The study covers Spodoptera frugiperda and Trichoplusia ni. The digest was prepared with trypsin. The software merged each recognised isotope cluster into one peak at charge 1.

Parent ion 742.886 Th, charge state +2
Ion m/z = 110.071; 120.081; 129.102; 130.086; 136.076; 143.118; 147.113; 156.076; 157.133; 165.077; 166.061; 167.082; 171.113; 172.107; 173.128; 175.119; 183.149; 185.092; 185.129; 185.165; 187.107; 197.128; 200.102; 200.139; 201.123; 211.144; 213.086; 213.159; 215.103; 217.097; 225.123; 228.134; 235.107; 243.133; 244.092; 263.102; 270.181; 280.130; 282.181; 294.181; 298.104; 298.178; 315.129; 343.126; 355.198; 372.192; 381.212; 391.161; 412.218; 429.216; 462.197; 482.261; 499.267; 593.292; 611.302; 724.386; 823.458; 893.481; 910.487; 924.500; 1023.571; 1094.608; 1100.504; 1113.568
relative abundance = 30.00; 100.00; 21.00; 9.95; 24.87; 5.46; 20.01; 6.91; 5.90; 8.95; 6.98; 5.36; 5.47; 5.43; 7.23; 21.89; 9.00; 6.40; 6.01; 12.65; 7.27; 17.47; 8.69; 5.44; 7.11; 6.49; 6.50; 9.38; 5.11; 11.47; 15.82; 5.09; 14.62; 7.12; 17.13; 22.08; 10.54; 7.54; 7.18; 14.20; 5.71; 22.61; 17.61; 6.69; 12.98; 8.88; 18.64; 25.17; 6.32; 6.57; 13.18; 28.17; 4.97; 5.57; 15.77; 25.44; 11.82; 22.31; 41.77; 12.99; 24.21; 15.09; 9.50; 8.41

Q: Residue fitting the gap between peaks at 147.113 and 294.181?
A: Here the gap is 147.068, a match for phenylalanine (F) with its residue mass of 147.068.

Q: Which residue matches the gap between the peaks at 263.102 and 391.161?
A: The peaks are 128.059 apart, matching glutamine (Q) with residue mass 128.059.

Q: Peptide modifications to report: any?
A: Nope.

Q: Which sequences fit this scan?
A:
#1 FDQALSVLETSFK, almost certain

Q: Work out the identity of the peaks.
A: immonium F (120.081) | y1-H2O (129.102) | y1-NH3 (130.086) | y1 (147.113) | AL-CO internal (157.133) | QA-CO internal (172.107) | LS-CO internal (173.128) | AL internal (185.129) | VL-CO internal (185.165) | SV internal (187.107) | QA internal (200.102) | LS internal (201.123) | VL internal (213.159) | LE-H2O internal (225.123) | a2 (235.107) | LE internal (243.133) | DQ internal (244.092) | b2 (263.102) | y2 (294.181) | DQA internal (315.129) | y3 (381.212) | b3 (391.161) | b4 (462.197) | y4 (482.261) | y5-H2O (593.292) | y5 (611.302) | y6 (724.386) | y7 (823.458) | y8 (910.487) | y9 (1023.571) | y10 (1094.608)